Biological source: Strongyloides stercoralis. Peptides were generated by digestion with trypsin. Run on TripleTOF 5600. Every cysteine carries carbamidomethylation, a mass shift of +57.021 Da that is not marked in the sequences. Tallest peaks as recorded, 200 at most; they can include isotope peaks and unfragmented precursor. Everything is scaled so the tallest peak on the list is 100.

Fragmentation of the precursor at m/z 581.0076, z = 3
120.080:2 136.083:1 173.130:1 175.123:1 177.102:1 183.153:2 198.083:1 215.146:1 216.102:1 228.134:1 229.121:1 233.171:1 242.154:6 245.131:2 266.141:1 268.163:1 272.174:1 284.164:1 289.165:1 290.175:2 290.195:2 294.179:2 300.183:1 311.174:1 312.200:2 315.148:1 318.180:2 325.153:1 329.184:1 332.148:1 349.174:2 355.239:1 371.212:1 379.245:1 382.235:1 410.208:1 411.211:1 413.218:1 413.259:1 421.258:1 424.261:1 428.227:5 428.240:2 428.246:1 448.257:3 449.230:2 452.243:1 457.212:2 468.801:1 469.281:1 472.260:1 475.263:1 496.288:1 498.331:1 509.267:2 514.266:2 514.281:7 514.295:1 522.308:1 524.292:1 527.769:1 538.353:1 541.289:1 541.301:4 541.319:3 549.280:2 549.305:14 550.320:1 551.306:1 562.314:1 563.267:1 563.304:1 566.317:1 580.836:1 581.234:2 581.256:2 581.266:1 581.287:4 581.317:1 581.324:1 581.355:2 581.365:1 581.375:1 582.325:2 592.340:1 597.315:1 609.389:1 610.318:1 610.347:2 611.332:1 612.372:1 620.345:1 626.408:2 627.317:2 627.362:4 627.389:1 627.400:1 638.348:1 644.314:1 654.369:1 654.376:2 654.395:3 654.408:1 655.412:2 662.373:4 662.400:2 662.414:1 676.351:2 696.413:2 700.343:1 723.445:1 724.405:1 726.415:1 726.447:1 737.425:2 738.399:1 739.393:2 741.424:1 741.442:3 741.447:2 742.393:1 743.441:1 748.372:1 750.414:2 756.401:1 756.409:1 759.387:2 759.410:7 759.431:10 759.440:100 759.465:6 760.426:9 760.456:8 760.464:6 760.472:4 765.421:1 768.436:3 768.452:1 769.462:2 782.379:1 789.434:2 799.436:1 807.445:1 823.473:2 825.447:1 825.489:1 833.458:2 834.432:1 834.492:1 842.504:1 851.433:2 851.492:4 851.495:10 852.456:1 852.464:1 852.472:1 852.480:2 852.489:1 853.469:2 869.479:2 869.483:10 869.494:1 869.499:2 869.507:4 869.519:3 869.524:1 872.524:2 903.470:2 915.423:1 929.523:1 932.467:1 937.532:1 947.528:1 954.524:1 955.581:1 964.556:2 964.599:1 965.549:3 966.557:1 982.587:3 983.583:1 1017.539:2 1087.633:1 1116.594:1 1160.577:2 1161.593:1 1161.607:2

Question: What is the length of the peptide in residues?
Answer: Residues: 15.

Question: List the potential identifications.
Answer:
1) IQWLLNTIPLTVSSR	0.99

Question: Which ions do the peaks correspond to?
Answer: 175.123 -> y1, 228.134 -> LN internal, 242.154 -> b2, 311.174 -> LNT-18 internal, 315.148 -> QW internal, 329.184 -> LNT internal, 371.212 -> y7-18^2, 413.259 -> WLL internal, 428.227 -> b3, 428.246 -> y8-17^2, 448.257 -> y4, 524.292 -> b4-17, 541.319 -> b4, 549.305 -> y5, 592.340 -> y11-17^2, 626.408 -> a5, 654.395 -> b5, 662.373 -> y6, 741.424 -> y7-18, 759.440 -> y7, 768.436 -> b6, 851.492 -> b7-18, 852.464 -> b7-17, 869.483 -> b7, 872.524 -> y8, 964.556 -> b8-18, 965.549 -> b8-17, 966.557 -> b8-17 M+1, 982.587 -> b8, 983.583 -> b8 M+1, 1087.633 -> y10

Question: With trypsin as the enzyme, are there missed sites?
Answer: Missed sites: 0.

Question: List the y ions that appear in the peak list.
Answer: y1, y4, y5, y6, y7, y8 and y10.

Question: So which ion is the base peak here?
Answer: m/z 759.440 is due to y7, that is, the last 7 residues (PLTVSSR), charge 1+.

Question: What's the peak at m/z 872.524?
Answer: For m/z 872.524, the assignment is y8: the last 8 residues (IPLTVSSR), charge 1+.